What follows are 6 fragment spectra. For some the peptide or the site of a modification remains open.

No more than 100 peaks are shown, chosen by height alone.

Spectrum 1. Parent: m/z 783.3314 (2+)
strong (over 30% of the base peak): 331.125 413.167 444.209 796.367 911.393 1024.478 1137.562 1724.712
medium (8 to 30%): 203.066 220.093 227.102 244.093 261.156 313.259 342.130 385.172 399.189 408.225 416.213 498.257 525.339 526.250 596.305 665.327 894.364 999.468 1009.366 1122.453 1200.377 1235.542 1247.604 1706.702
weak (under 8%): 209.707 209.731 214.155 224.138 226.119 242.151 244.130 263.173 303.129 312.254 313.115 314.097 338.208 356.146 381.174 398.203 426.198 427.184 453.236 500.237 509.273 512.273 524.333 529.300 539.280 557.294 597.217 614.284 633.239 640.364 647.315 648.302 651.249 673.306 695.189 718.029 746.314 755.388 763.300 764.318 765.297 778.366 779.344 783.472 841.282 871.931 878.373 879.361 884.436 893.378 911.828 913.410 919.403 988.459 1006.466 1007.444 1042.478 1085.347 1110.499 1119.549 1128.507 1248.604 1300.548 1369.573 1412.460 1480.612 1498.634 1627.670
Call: SDQLLDMS[Phospho]STFNK (confident)
Elemental formula: C62H101N16O27PS
Explained intensity: 57%
Organism: Homo sapiens
Precursor neutral mass: 1564.648 Da
Labelled peaks:
  203.066 b2+
  214.155 int. QL-CO
  242.151 int. QL
  244.093 int. DQ
  244.130 y2-NH3+
  261.156 y2+
  303.129 a3+
  313.115 b3-H2O+
  314.097 b3-NH3+
  331.125 b3+
  408.225 y3+
  416.213 a4+
  426.198 b4-H2O+
  427.184 b4-NH3+
  444.209 b4+
  509.273 y4+
  529.300 a5+
  539.280 b5-H2O+
  557.294 b5+
  596.305 y5+
  665.327 y6-H3PO4+
  763.300 y6+
  796.367 y7-H3PO4+
  911.393 y8-H3PO4+
  1009.366 y8+
  1024.478 y9-H3PO4+
  1122.453 y9+
  1137.562 y10-H3PO4+
  1235.542 y10+

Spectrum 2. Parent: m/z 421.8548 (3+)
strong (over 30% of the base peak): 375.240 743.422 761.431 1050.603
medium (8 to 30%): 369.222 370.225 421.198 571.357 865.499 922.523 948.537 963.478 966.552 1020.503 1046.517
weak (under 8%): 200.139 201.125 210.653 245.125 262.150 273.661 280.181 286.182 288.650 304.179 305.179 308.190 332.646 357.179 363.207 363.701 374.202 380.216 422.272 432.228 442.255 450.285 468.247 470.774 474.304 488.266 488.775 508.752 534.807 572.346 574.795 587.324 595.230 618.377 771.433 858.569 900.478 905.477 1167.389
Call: T[Phospho]TSRS[Phospho]PVLSR (doubtful); alternatively TTS[Phospho]RS[Phospho]PVLSR (doubtful); alternatively TT[Phospho]SRS[Phospho]PVLSR (doubtful); alternatively T[Phospho]TS[Phospho]RSPVLSR (doubtful)
Same sequence; the site is what is uncertain.
Organism: Homo sapiens
Precursor neutral mass: 1262.543 Da
Labelled peaks (top candidate):
  245.125 y2-NH3+
  262.150 y2+
  286.182 y5++
  375.240 y3+
  474.304 y4+
  571.357 y5+
  595.230 b5-H3PO4+
  963.478 y8-H2O+

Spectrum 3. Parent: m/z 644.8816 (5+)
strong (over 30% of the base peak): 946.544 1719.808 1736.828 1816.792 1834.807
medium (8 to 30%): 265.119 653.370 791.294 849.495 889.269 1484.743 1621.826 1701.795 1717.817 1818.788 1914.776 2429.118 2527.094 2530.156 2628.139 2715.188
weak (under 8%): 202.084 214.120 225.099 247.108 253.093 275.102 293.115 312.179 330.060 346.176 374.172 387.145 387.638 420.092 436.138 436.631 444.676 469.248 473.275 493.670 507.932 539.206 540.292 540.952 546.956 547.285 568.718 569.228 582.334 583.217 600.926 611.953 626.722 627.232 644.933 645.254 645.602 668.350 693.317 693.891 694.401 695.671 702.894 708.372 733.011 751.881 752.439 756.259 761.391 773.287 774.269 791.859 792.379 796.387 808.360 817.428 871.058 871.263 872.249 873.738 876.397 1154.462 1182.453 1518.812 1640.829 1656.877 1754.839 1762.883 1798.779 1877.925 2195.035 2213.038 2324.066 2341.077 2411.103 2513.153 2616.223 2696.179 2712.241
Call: EYVNSTS[Phospho]EESHDEDEIRPVQQQDLHR (doubtful); alternatively EYVNS[Phospho]TSEESHDEDEIRPVQQQDLHR (doubtful); alternatively EYVNST[Phospho]SEESHDEDEIRPVQQQDLHR (doubtful); alternatively EYVNSTSEES[Phospho]HDEDEIRPVQQQDLHR (doubtful)
Same sequence; the site is what is uncertain.
Organism: Homo sapiens
Precursor neutral mass: 3219.372 Da
Labelled peaks (top candidate):
  265.119 a2+
  275.102 b2-H2O+
  293.115 b2+
  312.179 y2+
  374.172 b3-H2O+
  540.292 y4+
  668.350 y5+
  817.428 y13++
  1518.812 y12+
  1762.883 y14+
  1877.925 y15+
  2213.038 y18-H2O+
  2429.118 y20-H3PO4+
  2527.094 y20+
  2530.156 y21-H3PO4+
  2628.139 y21+
  2715.188 y22+

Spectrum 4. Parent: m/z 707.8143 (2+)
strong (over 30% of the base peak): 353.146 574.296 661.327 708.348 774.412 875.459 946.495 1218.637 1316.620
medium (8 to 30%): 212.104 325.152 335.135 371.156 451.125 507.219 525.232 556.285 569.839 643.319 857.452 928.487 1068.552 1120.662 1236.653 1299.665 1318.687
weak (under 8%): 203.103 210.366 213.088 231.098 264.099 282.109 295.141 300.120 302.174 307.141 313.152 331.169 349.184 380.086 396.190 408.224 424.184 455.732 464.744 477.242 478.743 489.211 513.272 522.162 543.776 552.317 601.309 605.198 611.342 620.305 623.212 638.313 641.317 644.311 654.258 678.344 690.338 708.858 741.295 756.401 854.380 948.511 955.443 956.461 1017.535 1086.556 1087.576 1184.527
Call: ETS[Phospho]AATLSPGASSR (confident)
Elemental formula: C53H92N17O26P
Explained intensity: 53%
Organism: Homo sapiens
Precursor neutral mass: 1413.614 Da
Labelled peaks:
  203.103 a2+
  213.088 b2-H2O+
  231.098 b2+
  300.120 b3-H3PO4+
  313.152 int. SPGA
  331.169 y7++
  349.184 y3+
  371.156 b4-H3PO4+
  380.086 b3-H2O+
  451.125 b4-H2O+
  464.744 y10-H2O++
  477.242 y5+
  522.162 b5-H2O+
  543.776 y12-H3PO4++
  556.285 y6-H2O+
  574.296 y6+
  623.212 b6-H2O+
  643.319 y7-H2O+
  661.327 y7+
  756.401 y8-H2O+
  774.412 y8+
  857.452 y9-H2O+
  875.459 y9+
  928.487 y10-H2O+
  946.495 y10+
  1017.535 y11+
  1086.556 y12-H3PO4+
  1184.527 y12+

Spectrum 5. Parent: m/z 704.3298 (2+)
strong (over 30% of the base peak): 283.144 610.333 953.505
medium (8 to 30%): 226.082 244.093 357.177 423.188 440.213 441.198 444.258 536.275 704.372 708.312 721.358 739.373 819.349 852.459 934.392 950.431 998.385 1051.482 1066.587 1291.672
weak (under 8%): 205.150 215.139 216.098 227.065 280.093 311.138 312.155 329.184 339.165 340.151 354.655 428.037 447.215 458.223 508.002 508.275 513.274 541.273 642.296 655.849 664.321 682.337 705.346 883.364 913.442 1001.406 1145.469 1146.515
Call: QDITLEPS[Phospho]PTAR (confident)
Elemental formula: C56H95N16O24P
Explained intensity: 69%
Organism: Homo sapiens
Precursor neutral mass: 1406.645 Da
Labelled peaks:
  215.139 int. IT
  216.098 a2+
  226.082 b2-H2O+
  227.065 b2-NH3+
  244.093 b2+
  329.184 a3+
  339.165 b3-H2O+
  340.151 b3-NH3+
  354.655 y6++
  357.177 b3+
  440.213 b4-H2O+
  441.198 b4-NH3+
  444.258 y4+
  458.223 b4+
  513.274 y5-H3PO4+
  610.333 y6-H3PO4+
  682.337 b6-H2O+
  708.312 y6+
  739.373 y7-H3PO4+
  819.349 y7-H2O+
  852.459 y8-H3PO4+
  950.431 y8+
  953.505 y9-H3PO4+
  1051.482 y9+
  1066.587 y10-H3PO4+
  1145.469 b10-NH3+

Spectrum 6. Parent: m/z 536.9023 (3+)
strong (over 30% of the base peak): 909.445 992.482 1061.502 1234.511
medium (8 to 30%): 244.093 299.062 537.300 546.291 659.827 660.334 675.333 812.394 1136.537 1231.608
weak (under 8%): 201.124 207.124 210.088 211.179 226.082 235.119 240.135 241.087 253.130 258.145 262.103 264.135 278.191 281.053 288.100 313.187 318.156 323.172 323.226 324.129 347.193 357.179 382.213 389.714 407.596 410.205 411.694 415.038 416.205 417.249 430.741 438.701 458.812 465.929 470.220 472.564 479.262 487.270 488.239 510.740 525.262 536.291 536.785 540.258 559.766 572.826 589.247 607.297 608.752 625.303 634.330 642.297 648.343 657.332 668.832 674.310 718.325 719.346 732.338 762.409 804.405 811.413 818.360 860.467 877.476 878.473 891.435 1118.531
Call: SSSLGST[Phospho]PHEELER (tentative); alternatively SSSLGS[Phospho]TPHEELER (tentative)
Same sequence; the site is what is uncertain.
Organism: Homo sapiens
Precursor neutral mass: 1607.685 Da
Labelled peaks (top candidate):
  201.124 int. SL
  207.124 int. PH-CO
  235.119 int. PH
  240.135 int. SLG-H2O
  244.093 b3-H2O+
  258.145 int. SLG
  262.103 b3+
  357.179 b4-H2O+
  417.249 y3+
  540.258 y9-H3PO4++
  546.291 y4+
  589.247 y9++
  608.752 y10-H2O++
  625.303 y11-H3PO4++
  657.332 y5-H2O+
  668.832 y12-H3PO4++
  674.310 y11++
  675.333 y5+
  812.394 y6+
  891.435 y7-H2O+
  909.445 y7+
  992.482 y8-H3PO4+
  1136.537 y10-H3PO4+
  1234.511 y10+

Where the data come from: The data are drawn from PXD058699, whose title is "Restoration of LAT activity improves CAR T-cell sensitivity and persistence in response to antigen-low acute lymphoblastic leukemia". The sample material stems from Homo sapiens. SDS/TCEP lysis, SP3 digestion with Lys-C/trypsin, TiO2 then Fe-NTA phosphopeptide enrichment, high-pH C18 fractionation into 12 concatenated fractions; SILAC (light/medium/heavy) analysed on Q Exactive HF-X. Cleaved with trypsin. The instrument used was Q Exactive HF-X. The peak lists were processed by MaxQuant, which moves fragments of known charge to their 1+ m/z.